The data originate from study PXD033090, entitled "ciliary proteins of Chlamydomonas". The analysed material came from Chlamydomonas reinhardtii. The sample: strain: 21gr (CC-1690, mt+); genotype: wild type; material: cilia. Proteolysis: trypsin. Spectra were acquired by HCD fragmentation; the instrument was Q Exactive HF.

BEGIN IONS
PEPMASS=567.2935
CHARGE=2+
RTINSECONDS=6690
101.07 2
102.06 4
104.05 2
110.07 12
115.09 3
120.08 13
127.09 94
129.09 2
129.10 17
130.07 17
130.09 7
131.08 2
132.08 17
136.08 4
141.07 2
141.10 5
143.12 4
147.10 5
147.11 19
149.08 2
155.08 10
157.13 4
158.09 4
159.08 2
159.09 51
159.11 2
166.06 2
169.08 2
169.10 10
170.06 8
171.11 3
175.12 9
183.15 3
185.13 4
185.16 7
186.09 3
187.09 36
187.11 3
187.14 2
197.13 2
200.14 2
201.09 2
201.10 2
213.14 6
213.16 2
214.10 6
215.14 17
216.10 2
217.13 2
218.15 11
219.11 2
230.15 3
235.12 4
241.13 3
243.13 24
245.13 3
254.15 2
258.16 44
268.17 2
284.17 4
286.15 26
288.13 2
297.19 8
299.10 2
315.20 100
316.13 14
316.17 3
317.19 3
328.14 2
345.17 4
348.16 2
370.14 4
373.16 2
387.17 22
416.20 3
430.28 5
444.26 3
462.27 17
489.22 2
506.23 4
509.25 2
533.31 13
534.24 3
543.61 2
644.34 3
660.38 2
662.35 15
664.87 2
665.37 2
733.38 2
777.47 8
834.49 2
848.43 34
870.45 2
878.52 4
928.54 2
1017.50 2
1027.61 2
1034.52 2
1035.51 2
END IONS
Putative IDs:
  VWWEAFPAK: 0.99
Mods: none | Share of listed intensity explained: 54% | Cleavages seen: 8 of 8 | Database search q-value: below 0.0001 | Organism: Chlamydomonas reinhardtii | Neutral mass: 1132.572 Da
What each peak is: 102.06 = immonium E | 120.08 = immonium F | 129.10 = y1-H2O | 130.09 = y1-NH3 | 141.10 = internal PA-CO | 147.11 = y1 | 159.09 = immonium W | 169.10 = internal PA | 200.14 = y2-H2O | 201.09 = internal EA | 217.13 = internal FP-CO | 218.15 = y2 | 219.11 = internal AF | 245.13 = internal FP | 258.16 = a2 | 286.15 = b2 | 288.13 = internal WE-CO | 297.19 = y3-H2O | 315.20 = y3 | 316.13 = internal WE | 316.17 = internal AFP | 345.17 = internal WW-CO | 348.16 = internal EAF | 373.16 = internal WW | 387.17 = internal WEA | 416.20 = y7-NH3^2+ | 444.26 = y4-H2O | 462.27 = y4 | 509.25 = y8-NH3^2+ | 533.31 = y5 | 534.24 = internal WEAF | 644.34 = y6-H2O | 662.35 = y6 | 848.43 = y7 | 1034.52 = y8 | 1035.51 = y8 isotope
Further peaks fit a co-eluting peptide: IEIPGLTKPHGFVTPLHLAAR (4+, m/z 567.58): 175.12 = y1 | 243.13 = b2 | 317.19 = y3 | 430.28 = y4 | 777.47 = y7 | 878.52 = y8